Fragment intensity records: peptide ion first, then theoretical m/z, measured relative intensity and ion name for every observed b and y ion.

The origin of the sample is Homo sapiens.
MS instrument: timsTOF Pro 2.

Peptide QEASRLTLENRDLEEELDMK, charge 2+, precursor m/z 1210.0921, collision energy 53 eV
685.363;66 b6, 764.349;100 y6, 786.410;59 b7, 893.392;52 y7, 899.495;68 b8

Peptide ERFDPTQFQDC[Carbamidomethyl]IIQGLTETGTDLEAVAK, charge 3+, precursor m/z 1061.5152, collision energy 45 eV
388.255;89 y4, 517.298;31 y5, 548.246;41 b4, 630.382;62 y6, 632.783;91 b10^2, 712.799;100 b11^2, 745.409;31 y7, 746.347;54 b6
766.894;59 y15^2, 769.341;47 b12^2, 823.436;82 y16^2, 825.883;62 b13^2, 846.457;12 y8, 874.405;63 b7, 889.912;40 b14^2, 903.478;45 y9
918.423;6 b15^2, 974.965;51 b16^2, 1004.526;39 y10, 1017.507;56 y19^2, 1021.474;37 b8, 1025.489;43 b17^2, 1090.010;59 b18^2, 1133.568;31 y11
1140.534;49 b19^2, 1149.532;27 b9, 1234.616;31 y12, 1264.559;22 b10, 1333.624;6 b23^2, 1347.700;31 y13, 1404.722;12 y14, 1424.590;18 b11
1433.664;84 b25^2, 1532.780;16 y15, 1537.674;42 b12, 1645.864;25 y16

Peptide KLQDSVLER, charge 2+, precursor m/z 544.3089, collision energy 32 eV
417.246;90 y3, 603.346;63 y5, 718.373;48 y6, 784.456;43 b7, 846.432;100 y7, 959.516;44 y8

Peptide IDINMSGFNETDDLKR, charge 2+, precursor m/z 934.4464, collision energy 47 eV
342.202;71 b3, 416.298;49 y3, 456.245;51 b4, 531.325;34 y4, 587.286;85 b5, 646.352;100 y5, 674.318;72 b6, 731.339;60 b7
747.400;88 y6, 876.442;38 y7, 878.408;67 b8, 990.485;92 y8, 992.451;82 b9, 1137.553;61 y9, 1194.575;43 y10, 1281.607;19 y11
1412.647;26 y12, 1526.690;39 y13

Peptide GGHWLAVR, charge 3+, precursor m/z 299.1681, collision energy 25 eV
252.109;42 b3, 274.187;66 y2, 345.224;90 y3, 391.227;100 y6^2, 438.188;46 b4, 458.309;50 y4, 644.388;64 y5

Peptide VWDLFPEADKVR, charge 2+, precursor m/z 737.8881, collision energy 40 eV
274.187;15 y2, 286.155;15 b2, 401.182;16 b3, 402.282;16 y3, 514.266;24 b4, 517.309;8 y4, 588.346;14 y5, 661.334;11 b5
717.389;8 y6, 814.442;100 y7, 961.510;52 y8, 1074.594;35 y9, 1189.621;34 y10, 1201.589;12 b10, 1375.700;13 y11

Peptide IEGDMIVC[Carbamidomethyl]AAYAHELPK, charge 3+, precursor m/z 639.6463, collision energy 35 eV
243.134;19 b2, 244.166;38 y2, 300.155;26 b3, 312.179;15 y5^2, 347.698;27 y6^2, 357.250;20 y3, 415.182;19 b4, 429.229;21 y7^2
464.748;17 y8^2, 486.292;18 y4, 500.267;29 y9^2, 546.223;94 b5, 580.282;34 y10^2, 623.351;46 y5, 629.816;60 y11^2, 659.307;25 b6
686.358;27 y12^2, 694.388;52 y6, 716.323;18 b13^2, 751.878;13 y13^2, 758.375;17 b7, 780.845;7 b14^2, 809.392;18 y14^2, 837.903;32 y15^2
857.452;80 y7, 902.424;41 y16^2, 918.406;15 b8, 928.489;34 y8, 989.443;9 b9, 999.526;100 y9, 1159.556;50 y10, 1258.625;36 y11
1294.581;2 b12, 1371.709;4 y12, 1431.640;2 b13

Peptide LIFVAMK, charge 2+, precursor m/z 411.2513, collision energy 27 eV
278.153;33 y2, 349.190;91 y3, 448.259;17 y4, 595.327;100 y5, 708.411;93 y6

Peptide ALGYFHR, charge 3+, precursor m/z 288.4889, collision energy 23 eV
311.658;87 y4^2, 312.178;39 y2, 459.246;100 y3, 622.310;34 y4, 679.331;26 y5

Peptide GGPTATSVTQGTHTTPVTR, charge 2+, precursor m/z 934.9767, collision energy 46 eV
472.288;100 y4, 485.235;84 b6, 572.267;81 b7, 573.336;63 y5, 674.383;10 y6, 772.384;54 b9, 811.442;53 y7, 1097.570;55 y10
1198.617;86 y11, 1297.686;66 y12, 1384.718;68 y13, 1694.834;38 b18